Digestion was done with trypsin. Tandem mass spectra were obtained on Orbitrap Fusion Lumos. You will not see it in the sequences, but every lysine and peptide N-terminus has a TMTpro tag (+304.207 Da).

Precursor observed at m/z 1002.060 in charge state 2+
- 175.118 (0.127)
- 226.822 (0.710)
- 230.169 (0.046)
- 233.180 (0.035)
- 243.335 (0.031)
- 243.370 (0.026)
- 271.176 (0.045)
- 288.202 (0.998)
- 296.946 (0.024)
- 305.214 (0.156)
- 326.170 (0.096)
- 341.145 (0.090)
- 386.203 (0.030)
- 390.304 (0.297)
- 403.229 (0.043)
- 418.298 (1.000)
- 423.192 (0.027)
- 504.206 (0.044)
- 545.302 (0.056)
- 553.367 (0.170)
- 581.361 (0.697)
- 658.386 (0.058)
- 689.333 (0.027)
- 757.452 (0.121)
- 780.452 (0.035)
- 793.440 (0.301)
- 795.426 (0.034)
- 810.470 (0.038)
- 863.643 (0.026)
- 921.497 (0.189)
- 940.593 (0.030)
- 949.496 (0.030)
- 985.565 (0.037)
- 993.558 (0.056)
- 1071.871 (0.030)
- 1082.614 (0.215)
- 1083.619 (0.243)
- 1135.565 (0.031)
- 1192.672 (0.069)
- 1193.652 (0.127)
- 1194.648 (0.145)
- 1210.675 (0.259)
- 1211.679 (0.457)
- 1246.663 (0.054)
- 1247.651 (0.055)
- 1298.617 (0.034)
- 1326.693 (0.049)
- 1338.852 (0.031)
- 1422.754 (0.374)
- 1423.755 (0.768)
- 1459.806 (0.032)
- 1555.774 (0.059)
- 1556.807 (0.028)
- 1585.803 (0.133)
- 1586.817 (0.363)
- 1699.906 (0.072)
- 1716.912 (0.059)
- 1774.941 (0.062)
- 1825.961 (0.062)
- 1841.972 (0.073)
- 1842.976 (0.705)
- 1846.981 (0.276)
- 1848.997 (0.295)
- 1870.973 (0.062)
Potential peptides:
1. LYPDQPVEVLAADLR	99%
Mods: only the fixed ones | Calculated monoisotopic mass: 2002.1060 Da | Share of listed intensity explained: 56% | Cleavages seen: 11 of 14 | Neutral mass: 2002.105 Da
Labelled peaks:
  175.118 y1
  271.176 y2-NH3
  288.202 y2
  305.214 tag ion
  326.170 int(PVE)
  341.145 int(PDQ)
  386.203 y3-NH3
  390.304 a1
  403.229 y3
  418.298 b1
  504.206 int(YPDQ)
  545.302 y5
  553.367 a2
  581.361 b2
  658.386 y6
  757.452 y7
  793.440 b4
  921.497 b5
  985.565 y9
  1082.614 y10
  1083.619 y10 M+1
  1192.672 y11-H2O
  1193.652 y11-NH3
  1194.648 y11-NH3 M+1
  1210.675 y11
  1246.663 b8
  1422.754 y13
  1585.803 y14